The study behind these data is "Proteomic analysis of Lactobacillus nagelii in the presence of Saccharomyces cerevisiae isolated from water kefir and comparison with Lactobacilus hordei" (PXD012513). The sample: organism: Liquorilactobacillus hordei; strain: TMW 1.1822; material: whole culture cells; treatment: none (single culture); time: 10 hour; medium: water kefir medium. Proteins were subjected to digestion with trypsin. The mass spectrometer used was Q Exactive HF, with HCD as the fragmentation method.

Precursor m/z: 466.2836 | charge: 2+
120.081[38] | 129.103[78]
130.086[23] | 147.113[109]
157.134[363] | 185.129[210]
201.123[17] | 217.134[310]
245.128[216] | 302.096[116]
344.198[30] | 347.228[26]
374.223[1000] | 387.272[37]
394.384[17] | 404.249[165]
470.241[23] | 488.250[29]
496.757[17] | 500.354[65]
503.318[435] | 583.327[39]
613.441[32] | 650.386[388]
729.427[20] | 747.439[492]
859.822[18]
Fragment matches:
147.113,y1 +K
347.228,y3 +SI
404.249,y4 +G
503.318,y5 +V
650.386,y6 +F
747.439,y7 +P
374.223,y7 2+
185.129,b2 +LA
129.103,y1-H2O
130.086,y1-NH3
729.427,y7-H2O
157.134,a2
201.123,int(SI)
217.134,int(PF-CO)
245.128,int(PF)
344.198,int(PFV)
488.250,int(PFVGS)
120.081,imm(F)
Rank 1: LAPFVGSIK
Est. probability: 99%
PTMs: none | Calculated mass: 930.5539 Da | Intensity explained: 92% | Cleavages seen: 6 of 8 | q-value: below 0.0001 | Protein: Probable tRNA sulfurtransferase (thiI, A0A3S6QTE5) | Location: 230-238